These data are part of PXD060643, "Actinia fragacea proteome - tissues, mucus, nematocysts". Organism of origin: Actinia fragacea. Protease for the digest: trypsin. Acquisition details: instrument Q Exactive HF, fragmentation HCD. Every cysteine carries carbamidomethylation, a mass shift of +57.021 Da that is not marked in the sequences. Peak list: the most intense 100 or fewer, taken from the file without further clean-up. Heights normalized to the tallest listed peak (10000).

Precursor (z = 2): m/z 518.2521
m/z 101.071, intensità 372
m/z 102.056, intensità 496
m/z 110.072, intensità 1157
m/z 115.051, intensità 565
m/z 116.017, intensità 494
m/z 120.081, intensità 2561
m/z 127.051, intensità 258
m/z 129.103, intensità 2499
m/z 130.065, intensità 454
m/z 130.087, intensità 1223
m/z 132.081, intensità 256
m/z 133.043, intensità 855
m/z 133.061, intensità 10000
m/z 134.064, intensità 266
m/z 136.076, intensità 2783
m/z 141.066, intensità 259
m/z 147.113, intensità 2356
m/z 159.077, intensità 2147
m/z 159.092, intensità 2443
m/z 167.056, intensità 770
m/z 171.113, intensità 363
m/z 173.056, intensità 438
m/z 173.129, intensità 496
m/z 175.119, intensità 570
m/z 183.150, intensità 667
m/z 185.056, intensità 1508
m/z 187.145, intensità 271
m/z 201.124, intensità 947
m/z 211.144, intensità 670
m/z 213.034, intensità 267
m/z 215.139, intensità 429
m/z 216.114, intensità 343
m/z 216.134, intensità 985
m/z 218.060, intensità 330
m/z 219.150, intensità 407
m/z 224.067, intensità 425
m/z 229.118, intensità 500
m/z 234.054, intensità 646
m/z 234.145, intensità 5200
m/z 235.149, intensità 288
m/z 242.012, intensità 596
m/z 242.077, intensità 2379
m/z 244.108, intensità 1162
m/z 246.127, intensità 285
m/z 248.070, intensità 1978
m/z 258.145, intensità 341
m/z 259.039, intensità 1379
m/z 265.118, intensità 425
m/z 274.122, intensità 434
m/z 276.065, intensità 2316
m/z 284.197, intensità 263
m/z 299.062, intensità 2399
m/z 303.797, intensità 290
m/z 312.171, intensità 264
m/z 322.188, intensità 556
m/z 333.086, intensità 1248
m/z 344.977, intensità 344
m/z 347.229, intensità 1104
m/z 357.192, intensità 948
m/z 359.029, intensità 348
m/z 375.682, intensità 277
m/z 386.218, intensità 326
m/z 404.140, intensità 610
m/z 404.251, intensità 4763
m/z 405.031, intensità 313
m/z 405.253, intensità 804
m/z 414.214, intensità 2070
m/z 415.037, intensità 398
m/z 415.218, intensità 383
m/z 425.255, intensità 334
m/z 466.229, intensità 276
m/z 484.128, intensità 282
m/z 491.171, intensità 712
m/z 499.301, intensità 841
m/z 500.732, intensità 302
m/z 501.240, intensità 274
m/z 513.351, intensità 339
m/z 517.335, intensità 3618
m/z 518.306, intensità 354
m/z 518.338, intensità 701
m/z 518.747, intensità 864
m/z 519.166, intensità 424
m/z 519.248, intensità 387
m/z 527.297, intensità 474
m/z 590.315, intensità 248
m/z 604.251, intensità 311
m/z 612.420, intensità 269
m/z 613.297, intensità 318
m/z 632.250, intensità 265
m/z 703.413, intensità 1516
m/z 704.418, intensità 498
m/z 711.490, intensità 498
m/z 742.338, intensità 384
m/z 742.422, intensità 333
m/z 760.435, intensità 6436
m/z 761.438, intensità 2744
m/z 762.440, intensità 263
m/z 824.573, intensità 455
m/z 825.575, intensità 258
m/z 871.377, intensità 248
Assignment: DCGWLGISK (prob. 99%)
PTMs: only the fixed ones
Chemical formula: C45H70N12O14S
Calculated mass: 1034.4855 Da
Protein: Integumentary mucin C.1-like (LOC116298803, A0A6P8IC48)
Protein positions: 38-46
Specificity: one end was not made by the enzyme
Stretches of unproven order: D1-C2, W4-L5
Ions assigned:
mz,ion
129.103,y1-H2O
130.087,y1-NH3
133.043,imm. C(cam)
147.113,y1
159.092,imm. W
216.134,y2-H2O
234.145,y2
235.149,y2 13C
248.070,a2
258.145,GIS internal
276.065,b2
284.197,LGI internal
333.086,b3
347.229,y3
357.192,GWL internal
404.140,CGW internal
404.251,y4
405.253,y4 13C
414.214,GWLG internal
415.218,GWLG internal 13C
604.251,a5
632.250,b5
703.413,y6
704.418,y6 13C
742.422,y7-H2O
760.435,y7
761.438,y7 13C
762.440,y7 13C2
871.377,b8-H2O